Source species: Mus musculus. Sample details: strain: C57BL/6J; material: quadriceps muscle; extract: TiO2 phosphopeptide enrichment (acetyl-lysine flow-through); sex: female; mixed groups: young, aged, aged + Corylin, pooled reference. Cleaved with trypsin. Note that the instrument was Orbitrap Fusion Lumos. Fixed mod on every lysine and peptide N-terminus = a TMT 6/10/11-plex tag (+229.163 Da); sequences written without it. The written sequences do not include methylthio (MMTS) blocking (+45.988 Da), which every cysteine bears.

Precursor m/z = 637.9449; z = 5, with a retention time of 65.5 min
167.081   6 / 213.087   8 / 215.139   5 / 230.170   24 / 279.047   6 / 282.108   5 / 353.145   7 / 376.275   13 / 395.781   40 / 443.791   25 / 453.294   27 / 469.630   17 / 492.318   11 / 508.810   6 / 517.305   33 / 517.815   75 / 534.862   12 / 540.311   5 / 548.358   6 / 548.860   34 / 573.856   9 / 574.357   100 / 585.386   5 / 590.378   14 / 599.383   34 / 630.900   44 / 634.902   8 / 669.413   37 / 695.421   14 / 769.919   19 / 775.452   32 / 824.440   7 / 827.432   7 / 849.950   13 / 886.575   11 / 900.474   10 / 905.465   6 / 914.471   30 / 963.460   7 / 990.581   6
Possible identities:
  LKGEPLTAS[Phospho]PDCEIIEDGKK: 98%
Mods: phosphorylation on S9
Monoisotopic mass: 3184.6936 Da
Error: -1.7 ppm
Backbone bonds with an ion: 14 of 19
Neutral mass: 3184.688 Da
Peak assignments:
167.081   6 = unknown / 213.087   8 = int PD / 215.139   5 = int LT / 230.170   24 = tag ion / 279.047   6 = int CE / 282.108   5 = unknown / 353.145   7 = unknown / 376.275   13 = y1 / 395.781   40 = y3(2+) / 443.791   25 = b4(2+) / 453.294   27 = y4(2+) / 469.630   17 = unknown / 492.318   11 = b5(2+) / 508.810   6 = y5-H2O(2+) / 517.305   33 = unknown / 517.815   75 = y5(2+) / 534.862   12 = unknown / 540.311   5 = unknown / 548.358   6 = unknown / 548.860   34 = b6(2+) / 573.856   9 = unknown / 574.357   100 = y6(2+) / 585.386   5 = unknown / 590.378   14 = b7-H2O(2+) / 599.383   34 = b7(2+) / 630.900   44 = y7(2+) / 634.902   8 = b8(2+) / 669.413   37 = b9-H3PO4(2+) / 695.421   14 = y8(2+) / 769.919   19 = y9(2+) / 775.452   32 = b11-H3PO4(2+) / 824.440   7 = b11(2+) / 827.432   7 = y10(2+) / 849.950   13 = b12-H3PO4(2+) / 886.575   11 = b4 / 900.474   10 = unknown / 905.465   6 = unknown / 914.471   30 = b13-H3PO4(2+) / 963.460   7 = b13(2+) / 990.581   6 = unknown